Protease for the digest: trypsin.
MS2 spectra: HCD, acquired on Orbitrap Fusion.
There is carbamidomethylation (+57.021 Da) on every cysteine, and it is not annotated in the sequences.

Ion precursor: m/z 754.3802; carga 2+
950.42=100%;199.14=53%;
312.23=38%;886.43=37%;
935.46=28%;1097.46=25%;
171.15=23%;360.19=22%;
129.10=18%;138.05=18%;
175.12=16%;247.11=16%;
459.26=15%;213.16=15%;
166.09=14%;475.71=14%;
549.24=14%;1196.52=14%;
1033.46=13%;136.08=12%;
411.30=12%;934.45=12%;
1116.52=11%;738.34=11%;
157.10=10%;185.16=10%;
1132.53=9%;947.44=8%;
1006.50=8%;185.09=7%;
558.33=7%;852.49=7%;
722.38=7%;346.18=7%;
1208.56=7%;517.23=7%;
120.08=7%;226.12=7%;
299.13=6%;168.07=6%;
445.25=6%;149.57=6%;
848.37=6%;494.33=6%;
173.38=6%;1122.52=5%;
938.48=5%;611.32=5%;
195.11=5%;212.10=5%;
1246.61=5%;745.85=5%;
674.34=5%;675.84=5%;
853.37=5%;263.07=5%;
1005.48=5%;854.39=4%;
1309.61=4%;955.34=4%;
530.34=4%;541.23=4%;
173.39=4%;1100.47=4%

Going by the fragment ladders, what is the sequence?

The precursor at m/z 754.3802, charge 2+, has a neutral mass of 1506.746 Da.

y fragments, read from the C-terminus, starting with one water and one proton (19.018):
y1 175.12: +156.10 = R
y(n) 738.34: +563.22 = an unassigned stretch
y(n) 853.37: +115.03 = D
y(n) 950.42: +97.05 = P
y(n) 1097.46: +147.04 = M(+15.99)
y(n) 1196.52: +99.06 = V
y(n) 1309.61: +113.09 = L/I
Delta mass, final y ion to intact peptide (MH+): 198.14 = a gap consistent with V + V

b ladder, read from the N-terminal end, beginning with a proton (1.007):
b2 199.14: +198.13 = a gap consistent with V + V
b3 312.23: +113.09 = L/I
b4 411.30: +99.07 = V
b5 558.33: +147.03 = M(+15.99)

So far the sequence reads (198.13 Da)LVM(ox)PD(563.22 Da)R, with masses in place of the unread parts. I and L are not distinguished.

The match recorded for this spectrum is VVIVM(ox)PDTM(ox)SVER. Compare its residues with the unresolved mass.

VV weighs 198.137, for the gap of 198.13.
TM(ox)SVE weighs 563.226, for the gap of 563.22.
Its calculated mass is 1506.742 Da, and the precursor gives 1506.746.

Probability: 99%
Fragment annotation:
171.15,a2
175.12,y1
185.16,int VI-CO
199.14,b2
213.16,int VI
247.11,int VM(ox)
312.23,b3
360.19,int IVM(ox)
411.30,b4
459.26,int VIVM(ox)
475.71,y8 2+
494.33,b5-CH4SO
517.23,y9-CH4SO 2+
530.34,a5
549.24,y9 2+
558.33,b5
674.34,y6-CH4SO
722.38,p-CH4SO 2+
738.34,y6
853.37,y7
886.43,y8-CH4SO
950.42,y8
1033.46,y9-CH4SO
1097.46,y9
1132.53,y10-CH4SO
1196.52,y10
1309.61,y11